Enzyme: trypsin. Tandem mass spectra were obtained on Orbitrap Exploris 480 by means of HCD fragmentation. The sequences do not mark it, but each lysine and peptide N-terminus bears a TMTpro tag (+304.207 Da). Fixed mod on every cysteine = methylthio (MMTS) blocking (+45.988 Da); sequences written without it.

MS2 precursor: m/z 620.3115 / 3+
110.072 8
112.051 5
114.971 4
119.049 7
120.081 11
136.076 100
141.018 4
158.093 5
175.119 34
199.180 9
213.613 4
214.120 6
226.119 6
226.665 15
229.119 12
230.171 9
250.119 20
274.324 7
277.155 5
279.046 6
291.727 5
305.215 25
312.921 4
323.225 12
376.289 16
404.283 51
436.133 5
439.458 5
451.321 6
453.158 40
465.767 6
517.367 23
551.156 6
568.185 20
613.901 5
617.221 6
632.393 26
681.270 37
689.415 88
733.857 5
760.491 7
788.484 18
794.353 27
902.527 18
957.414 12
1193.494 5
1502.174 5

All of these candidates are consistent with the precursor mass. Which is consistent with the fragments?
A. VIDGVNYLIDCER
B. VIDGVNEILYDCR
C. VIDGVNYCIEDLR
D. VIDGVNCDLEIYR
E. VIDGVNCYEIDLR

A fits best. Per candidate, the matched b and y ions number 12 for A, 8 for B, 9 for C, 8 for D and 8 for E.

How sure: very high, 99%
Explained peaks: 136.076 imm Y; 689.415 b_4; 404.283 b_1; 453.158 y_3; 681.270 y_5; 175.119 y_1; 794.353 y_6; 632.393 b_3; 305.215 intact tag; 517.367 b_2; 568.185 y_4; 902.527 b_6; 788.484 b_5; 376.289 a_1; 957.414 y_7; 229.119 int. ID; 760.491 a_5; 551.156 y_4-NH3; 279.046 int. CE; 214.120 int. VN; 277.155 int. YL; 158.093 y_1-NH3; 436.133 y_3-NH3